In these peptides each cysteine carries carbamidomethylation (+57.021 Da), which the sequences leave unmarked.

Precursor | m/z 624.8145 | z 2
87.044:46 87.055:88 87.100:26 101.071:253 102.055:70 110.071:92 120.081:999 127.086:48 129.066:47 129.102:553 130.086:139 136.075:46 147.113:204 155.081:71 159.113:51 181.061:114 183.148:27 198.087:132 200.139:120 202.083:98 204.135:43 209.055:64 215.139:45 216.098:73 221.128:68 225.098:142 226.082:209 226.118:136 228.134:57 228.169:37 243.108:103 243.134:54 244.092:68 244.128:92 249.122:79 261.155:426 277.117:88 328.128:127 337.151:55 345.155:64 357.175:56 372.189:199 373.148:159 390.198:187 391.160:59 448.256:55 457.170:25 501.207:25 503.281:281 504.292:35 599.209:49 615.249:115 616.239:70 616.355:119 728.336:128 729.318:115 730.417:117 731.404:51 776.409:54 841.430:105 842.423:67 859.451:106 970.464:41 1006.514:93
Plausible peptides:
* QNFENILENK - 99%
Modified residues: none; Formula: C54H85N15O19; Monoisotopic mass: 1247.6146 Da; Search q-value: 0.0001; Measured neutral mass: 1247.614 Da; Order not shown by the fragments: Q1-N2, N5-I6
Fragment annotation:
87.044 46 ?
87.055 88 N immonium
87.100 26 ?
101.071 253 a1
102.055 70 E immonium
110.071 92 ?
120.081 999 F immonium
127.086 48 ?
129.066 47 ?
129.102 553 y1-H2O
130.086 139 y1-NH3
136.075 46 ?
147.113 204 y1
155.081 71 ?
159.113 51 ?
181.061 114 ?
183.148 27 ?
198.087 132 ?
200.139 120 int. NI-CO
202.083 98 ?
204.135 43 ?
209.055 64 ?
215.139 45 int. LE-CO
216.098 73 int. EN-CO
221.128 68 ?
225.098 142 b2-H2O
226.082 209 b2-NH3
226.118 136 ?
228.134 57 int. NI
228.169 37 ?
243.108 103 b2
243.134 54 int. LE
244.092 68 int. EN
244.128 92 y2-NH3
249.122 79 int. FE-CO
261.155 426 y2
277.117 88 int. FE
328.128 127 ?
337.151 55 ?
345.155 64 ?
357.175 56 int. ENI
372.189 199 y3-H2O
373.148 159 b3-NH3
390.198 187 y3
391.160 59 int. NFE
448.256 55 ?
457.170 25 ?
501.207 25 b4-H2O
503.281 281 y4
504.292 35 ?
599.209 49 ?
615.249 115 b5-H2O
616.239 70 b5-NH3
616.355 119 ?
728.336 128 b6-H2O
729.318 115 b6-NH3
730.417 117 y6
731.404 51 ?
776.409 54 ?
841.430 105 ?
842.423 67 y7-NH3
859.451 106 y7
970.464 41 b8-H2O
1006.514 93 y8

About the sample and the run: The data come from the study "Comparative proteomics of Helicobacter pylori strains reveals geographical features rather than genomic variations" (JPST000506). Sample conditions: organism: Helicobacter pylori. Digestion protease: trypsin.